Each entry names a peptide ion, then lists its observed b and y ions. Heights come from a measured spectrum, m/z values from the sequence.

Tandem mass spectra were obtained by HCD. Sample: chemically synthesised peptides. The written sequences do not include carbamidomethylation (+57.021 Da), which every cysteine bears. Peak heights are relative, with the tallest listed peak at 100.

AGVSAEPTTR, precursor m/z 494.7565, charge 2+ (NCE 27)
129.066 3 b2
175.119 2 y1
228.134 14 b3
276.167 1 y2
302.158 1 y5^2+
315.166 9 b4
337.677 1 y6^2+
377.214 1 y3
381.193 4 y7^2+
386.203 4 b5
430.727 4 y8^2+
459.238 1 y9^2+
474.267 59 y4
515.246 4 b6
603.310 31 y5
674.347 39 y6
761.379 100 y7
860.447 3 y8
917.469 3 y9

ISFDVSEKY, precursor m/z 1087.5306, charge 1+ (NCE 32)
201.123 35 b2
310.176 61 y2
439.219 13 y3
463.219 100 b4
526.251 73 y4
562.287 20 b5
625.319 27 y5
649.319 11 b6
740.346 17 y6
778.362 8 b7
887.415 11 y7
906.457 9 b8
974.447 14 y8

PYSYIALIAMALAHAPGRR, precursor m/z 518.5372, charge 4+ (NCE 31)
175.119 10 y1
347.199 4 y6^2+
382.717 8 y7^2+
439.259 17 y8^2+
474.778 22 y9^2+
511.219 7 b4
540.298 41 y10^2+
575.817 100 y11^2+
624.303 9 b5
632.359 44 y12^2+
688.901 8 y13^2+
695.340 23 b6
724.419 6 y14^2+
808.424 18 b7

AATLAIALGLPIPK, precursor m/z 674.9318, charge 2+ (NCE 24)
143.081 3 b2
147.113 5 y1
244.129 18 b3
244.166 98 y2
357.213 18 b4
357.250 2 y3
369.250 3 y7^2+
428.250 44 b5
454.302 49 y4
541.334 27 b6
567.386 32 y5
612.372 35 b7
624.408 100 y6
725.456 21 b8
737.492 49 y7
782.477 29 b9
808.529 85 y8
895.561 20 b10
921.613 67 y9
992.650 53 y10
1105.698 14 b12
1105.734 14 y11

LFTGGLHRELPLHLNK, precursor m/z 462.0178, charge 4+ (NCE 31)
131.081 9 y2^2+
147.113 28 y1
261.156 50 y2
261.160 50 b2
361.221 18 y6^2+
362.207 6 b3
374.240 20 y3
419.229 9 b4
419.579 4 y10^3+
476.281 10 y12^3+
495.288 48 y13^3+
506.272 10 b9^2+
511.299 24 y4
528.970 100 y14^3+
528.972 100 b14^3+
560.335 9 y9^2+
577.993 19 y15^3+
589.334 9 b6
611.341 6 b11^2+
624.383 6 y5
628.865 24 y10^2+
685.407 6 y11^2+
713.917 23 y12^2+
721.436 49 y6
742.428 79 y13^2+
792.952 34 y14^2+
792.954 34 b14^2+
1011.537 8 b9

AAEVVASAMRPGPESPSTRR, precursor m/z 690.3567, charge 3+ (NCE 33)
143.081 41 b2
175.119 46 y1
272.124 83 b3
308.680 4 y5^2+
352.196 10 y6^2+
371.193 42 b4
470.261 11 b5
542.281 9 y10^2+
542.284 9 b11^2+
620.331 3 y11^2+
685.852 5 y12^2+
721.370 17 y13^2+
764.886 60 y14^2+
800.405 100 y15^2+
849.939 82 y16^2+
899.473 28 y17^2+
963.994 10 y18^2+
1083.554 9 y10
1083.562 9 b11